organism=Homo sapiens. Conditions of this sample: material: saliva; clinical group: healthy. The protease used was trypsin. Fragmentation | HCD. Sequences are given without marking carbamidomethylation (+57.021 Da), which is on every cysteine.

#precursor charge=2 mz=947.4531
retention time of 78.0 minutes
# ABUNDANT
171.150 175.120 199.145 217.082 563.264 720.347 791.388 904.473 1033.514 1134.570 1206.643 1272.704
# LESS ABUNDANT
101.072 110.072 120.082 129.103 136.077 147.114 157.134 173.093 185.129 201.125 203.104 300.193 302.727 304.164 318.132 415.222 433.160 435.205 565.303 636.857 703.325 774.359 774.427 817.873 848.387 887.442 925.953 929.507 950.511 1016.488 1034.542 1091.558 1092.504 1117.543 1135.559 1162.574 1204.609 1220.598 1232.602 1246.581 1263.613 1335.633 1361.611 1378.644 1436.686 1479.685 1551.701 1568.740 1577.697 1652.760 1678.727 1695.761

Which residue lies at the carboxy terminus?
Arginine, written R.

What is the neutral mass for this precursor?
1892.892 Da [(m/z − 1.00728) × 2].

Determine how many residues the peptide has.
Number of residues: 16.

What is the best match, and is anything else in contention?
VVTDTDETELAR[Deamidated]QMER (0.90); alternatively VVTDTDETELARQ[Deamidated]MER (0.05)
The peaks do not settle the modification site.

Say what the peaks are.
m/z 101.072: immonium Q
m/z 157.134: int LA-CO
m/z 171.150: a2
m/z 175.120: y1
m/z 185.129: int LA
m/z 199.145: b2
m/z 201.125: int VT
m/z 217.082: int TD
m/z 300.193: b3
m/z 304.164: y2
m/z 318.132: int TDT
m/z 415.222: b4
m/z 433.160: int TDTD
m/z 435.205: y3
m/z 563.264: y4
m/z 703.325: y5-NH3
m/z 720.347: y5
m/z 774.359: y6-NH3
m/z 791.388: y6
m/z 848.387: y14^2
m/z 887.442: y7-NH3
m/z 904.473: y7
m/z 1016.488: y8-NH3
m/z 1033.514: y8
m/z 1117.543: y9-NH3
m/z 1134.570: y9
m/z 1246.581: y10-NH3
m/z 1263.613: y10
m/z 1361.611: y11-NH3
m/z 1378.644: y11
m/z 1479.685: y12
m/z 1577.697: y13-NH3
m/z 1678.727: y14-NH3
m/z 1695.761: y14

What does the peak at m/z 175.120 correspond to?
The peak at m/z 175.120 is y1: the last residue (R), charge 1+.